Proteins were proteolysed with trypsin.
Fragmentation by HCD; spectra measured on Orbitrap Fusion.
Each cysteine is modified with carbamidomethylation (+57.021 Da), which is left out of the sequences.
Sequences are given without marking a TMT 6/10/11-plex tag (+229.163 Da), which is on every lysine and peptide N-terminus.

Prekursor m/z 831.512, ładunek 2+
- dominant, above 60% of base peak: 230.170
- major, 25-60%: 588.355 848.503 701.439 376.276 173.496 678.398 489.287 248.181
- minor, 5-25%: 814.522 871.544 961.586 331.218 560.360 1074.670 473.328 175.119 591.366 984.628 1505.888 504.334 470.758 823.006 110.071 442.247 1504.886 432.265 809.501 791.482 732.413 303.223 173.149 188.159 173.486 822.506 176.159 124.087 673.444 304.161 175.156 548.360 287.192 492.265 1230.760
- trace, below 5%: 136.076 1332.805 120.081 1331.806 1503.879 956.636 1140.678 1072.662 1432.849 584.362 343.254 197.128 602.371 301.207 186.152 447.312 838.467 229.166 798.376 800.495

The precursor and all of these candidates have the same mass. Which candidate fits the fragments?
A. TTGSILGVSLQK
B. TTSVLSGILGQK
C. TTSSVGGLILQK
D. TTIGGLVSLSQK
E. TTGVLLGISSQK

Best fit: E
Looking at matched b and y ions, we get 7 for A, 6 for B, 6 for C, 10 for D and 18 for E.

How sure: high
Annotation:
ion	m/z
tag ion	230.170
a1	303.223
b1	331.218
y1	376.276
b2	432.265
b3	489.287
y2	504.334
a4	560.360
b4	588.355
y3	591.366
a5	673.444
y4	678.398
b5	701.439
y5	791.482
b6	814.522
parent-H2O 2+	822.506
parent-NH3 2+	823.006
y6	848.503
b7	871.544
a8	956.636
y7	961.586
b8	984.628
y8	1074.670
b10-H2O	1140.678
y10	1230.760
y11	1331.806
y11 13C	1332.805